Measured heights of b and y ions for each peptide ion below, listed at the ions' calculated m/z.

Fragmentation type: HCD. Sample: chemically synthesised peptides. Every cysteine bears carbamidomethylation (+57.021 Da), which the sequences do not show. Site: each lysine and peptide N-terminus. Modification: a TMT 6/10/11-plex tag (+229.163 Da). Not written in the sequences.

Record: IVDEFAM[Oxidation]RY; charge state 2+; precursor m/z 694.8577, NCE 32
557.350 999 [b3]
686.392 719 [b4]
343.254 470 [b1]
904.498 460 [b6]
833.461 320 [b5]
832.366 290 [y6]
442.323 200 [b2]
1046.461 140 [y8]
604.321 120 [b8²⁺]
703.323 100 [y5]
338.182 80 [y2]
947.393 80 [y7]
1051.533 70 [b7]
182.081 50 [y1]

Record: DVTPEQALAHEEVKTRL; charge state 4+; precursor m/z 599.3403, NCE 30
656.383 999 [y9²⁺]
545.313 916 [b3]
620.864 833 [y8²⁺]
748.443 833 [y11²⁺]
712.925 666 [y10²⁺]
771.409 333 [b5]
812.473 333 [y12²⁺]
617.349 250 [y14³⁺]
414.245 166 [y8³⁺]
475.619 166 [y10³⁺]
499.298 166 [y11³⁺]
552.335 166 [y7²⁺]
970.504 166 [b7]
437.924 83 [y9³⁺]
444.266 83 [b2]
487.813 83 [y6²⁺]
541.984 83 [y12³⁺]
876.994 83 [y13²⁺]

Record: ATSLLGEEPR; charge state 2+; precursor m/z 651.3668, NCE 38
272.172 999 [y2]
602.371 230 [b4]
901.519 180 [b7]
175.119 160 [y1]
1030.562 150 [b8]
489.287 140 [b3]
301.207 130 [b1]
715.455 130 [b5]
772.477 110 [b6]
401.214 80 [y3]
402.255 70 [b2]
1001.526 70 [y9]
587.278 50 [y5]
700.362 40 [y6]
900.479 40 [y8]
813.446 20 [y7]

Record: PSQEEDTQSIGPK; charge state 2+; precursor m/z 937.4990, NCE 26
530.350 999 [y3]
915.426 629 [b6]
959.572 509 [y7]
473.328 460 [y2]
1344.648 430 [b10]
1401.670 250 [b11]
730.466 180 [y5]
1231.564 170 [b9]
1144.532 160 [b8]
671.356 150 [b4]
643.434 120 [y4]
800.399 120 [b5]
542.314 90 [b3]
414.255 80 [b2]
1332.684 80 [y10]
376.276 70 [y1]
858.525 30 [y6]
1547.775 30 [y12]
1460.743 20 [y11]

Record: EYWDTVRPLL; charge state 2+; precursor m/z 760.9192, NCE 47
359.213 999 [b1]
823.382 779 [b4]
522.276 529 [b2]
698.456 250 [y6]
342.239 230 [y3]
708.355 160 [b3]
924.430 160 [b5]
245.186 140 [y2]
498.340 70 [y4]
597.408 70 [y5]
813.483 50 [y7]
1162.625 50 [y9]
1023.498 40 [b6]
590.303 20 [b7²⁺]
999.562 20 [y8]
132.102 10 [y1]

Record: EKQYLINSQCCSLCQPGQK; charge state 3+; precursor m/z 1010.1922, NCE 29
658.409 999 [y4]
946.498 333 [y6]
376.276 238 [y1]
560.842 190 [b5²⁺]
674.405 190 [b7²⁺]
561.356 143 [y3]
1120.677 143 [b5]
1186.084 143 [b15²⁺]
1233.761 143 [b6]
504.300 95 [b4²⁺]
617.384 95 [b6²⁺]
717.922 95 [b8²⁺]
781.951 95 [b9²⁺]
786.467 95 [y5]
861.966 95 [b10²⁺]
941.981 95 [b11²⁺]
985.497 95 [b12²⁺]
1059.582 95 [y7]
1122.055 95 [b14²⁺]
1146.614 95 [y8]
1466.675 95 [y10]
329.708 48 [y4²⁺]
1007.593 48 [b4]
1042.039 48 [b13²⁺]
1347.804 48 [b7]

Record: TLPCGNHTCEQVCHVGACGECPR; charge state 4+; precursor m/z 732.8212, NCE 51
444.302 999 [b2]
331.218 759 [b1]
872.450 430 [b6]
906.356 330 [y8]
175.119 310 [y1]
272.172 210 [y2]
505.258 170 [b7²⁺]
555.782 150 [b8²⁺]
432.202 140 [y3]
618.266 130 [y5]
758.407 130 [b5]
1005.424 120 [y9]
701.385 100 [b4]
700.318 90 [b10²⁺]
778.297 60 [y6]
849.334 60 [y7]
635.797 50 [b9²⁺]
764.348 30 [b11²⁺]
1009.509 30 [b7]
1142.483 30 [y10]
541.355 20 [b3]
561.245 20 [y4]
1302.514 20 [y11]

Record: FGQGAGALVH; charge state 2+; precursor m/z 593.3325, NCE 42
156.077 999 [y1]
818.436 739 [b7]
747.399 659 [b6]
619.340 240 [b4]
931.520 180 [b8]
690.377 170 [b5]
562.319 130 [b3]
255.145 110 [y2]
377.239 100 [b1]
434.260 80 [b2]
1030.588 50 [b9]